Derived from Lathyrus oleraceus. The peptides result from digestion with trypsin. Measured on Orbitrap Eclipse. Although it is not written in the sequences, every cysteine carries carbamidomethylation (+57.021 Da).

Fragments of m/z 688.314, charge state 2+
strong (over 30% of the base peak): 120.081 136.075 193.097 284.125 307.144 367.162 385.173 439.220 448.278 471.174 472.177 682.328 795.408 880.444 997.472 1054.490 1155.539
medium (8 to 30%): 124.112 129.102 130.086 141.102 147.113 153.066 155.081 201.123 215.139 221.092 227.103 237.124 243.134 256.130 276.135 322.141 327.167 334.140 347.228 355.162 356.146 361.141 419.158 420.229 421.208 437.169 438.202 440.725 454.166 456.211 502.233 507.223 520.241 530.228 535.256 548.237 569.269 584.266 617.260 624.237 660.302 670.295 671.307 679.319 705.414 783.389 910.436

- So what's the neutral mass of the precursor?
  Computed: 1374.613 Da. Method: (m/z − 1.00728) × 2.

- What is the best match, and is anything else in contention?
  GYTGSDLFDLCK
Assignment confidence: near certain, 99%

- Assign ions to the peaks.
  120.08 imm. F | 129.10 y1-H2O | 130.09 y1-NH3 | 136.08 imm. Y | 147.11 y1 | 193.10 a2 | 221.09 b2 | 307.14 y2 | 322.14 b3 | 420.23 y3 | 535.26 y4 | 569.27 y10-H2O²⁺ | 682.33 y5 | 795.41 y6 | 910.44 y7 | 997.47 y8 | 1054.49 y9 | 1155.54 y10

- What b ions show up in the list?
  b2 and b3.

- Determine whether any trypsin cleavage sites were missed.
  Missed cleavages: none.